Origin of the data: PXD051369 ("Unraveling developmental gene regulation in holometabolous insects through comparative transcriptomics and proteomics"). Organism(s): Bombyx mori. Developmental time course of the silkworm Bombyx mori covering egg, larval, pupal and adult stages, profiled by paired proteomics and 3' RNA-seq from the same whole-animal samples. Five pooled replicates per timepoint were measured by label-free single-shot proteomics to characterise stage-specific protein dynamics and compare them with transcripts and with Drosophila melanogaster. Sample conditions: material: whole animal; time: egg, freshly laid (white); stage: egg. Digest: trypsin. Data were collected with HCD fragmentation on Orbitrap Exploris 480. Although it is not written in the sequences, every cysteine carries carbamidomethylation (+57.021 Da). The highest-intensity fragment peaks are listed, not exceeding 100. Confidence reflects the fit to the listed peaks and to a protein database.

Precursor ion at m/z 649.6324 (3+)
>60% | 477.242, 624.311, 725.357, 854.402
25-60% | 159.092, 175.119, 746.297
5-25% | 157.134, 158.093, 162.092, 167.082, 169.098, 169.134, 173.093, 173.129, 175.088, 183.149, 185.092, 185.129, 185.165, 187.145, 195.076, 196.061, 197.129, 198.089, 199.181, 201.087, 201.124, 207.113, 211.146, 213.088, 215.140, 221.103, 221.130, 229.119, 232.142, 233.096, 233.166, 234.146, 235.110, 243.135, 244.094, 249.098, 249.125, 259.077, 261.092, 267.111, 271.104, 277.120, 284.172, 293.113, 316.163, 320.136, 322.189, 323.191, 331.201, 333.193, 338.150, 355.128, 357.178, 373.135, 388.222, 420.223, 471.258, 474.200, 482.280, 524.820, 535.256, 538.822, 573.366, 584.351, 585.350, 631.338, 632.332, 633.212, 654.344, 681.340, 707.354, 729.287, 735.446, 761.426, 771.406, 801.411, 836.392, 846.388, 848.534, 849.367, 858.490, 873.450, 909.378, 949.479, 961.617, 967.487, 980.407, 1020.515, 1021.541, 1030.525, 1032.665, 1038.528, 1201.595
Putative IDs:
1. MEENEIYAIETFGSTGR: very high
Modified residues: none
Formula: C83H127N21O31S
Monoisotopic mass: 1945.8728 Da
Precursor error: +1.3 ppm
Intensity explained: 53%
Backbone bonds with an ion: 13 of 16
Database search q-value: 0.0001
Source protein: Methionine aminopeptidase 2 (A0A8R2AKR1)
Location: 344-360
Species: Bombyx mori
Measured neutral mass: 1945.875 Da
Residues the ladder does not order: M1-E2, E3-E5
Matched peaks: y(1) +R (175.119), y(2) +G (232.142), y(3) +T (333.193), y(4) +S (420.223), y(5) +G (477.242), y(6) +F (624.311), y(7) +T (725.357), y(8) +E (854.402), y(9) +I (967.487), y(10) +A (1038.528), y(11) +Y (1201.595), b(2) +ME (261.092), b(5) +ENE (633.212), b(6) +I (746.297), b(7) +Y (909.378), b(8) +A (980.407), y(1)-NH3 (158.093), y(3)-NH3 (316.163), y(7)-H2O (707.354), y(8)-H2O (836.392), y(9)-H2O (949.479), y(10)-H2O (1020.515), b(6)-NH3 (729.287), a(2) (233.096), int. AI-CO (157.134), int. AI (185.129), int. YA-CO (207.113), int. EI-CO (215.140), int. TF-CO (221.130), int. YA (235.110), int. EI (243.135), int. EN (244.094), int. TF (249.125), int. EEN-H2O (355.128), int. NEI (357.178), int. EEN (373.135)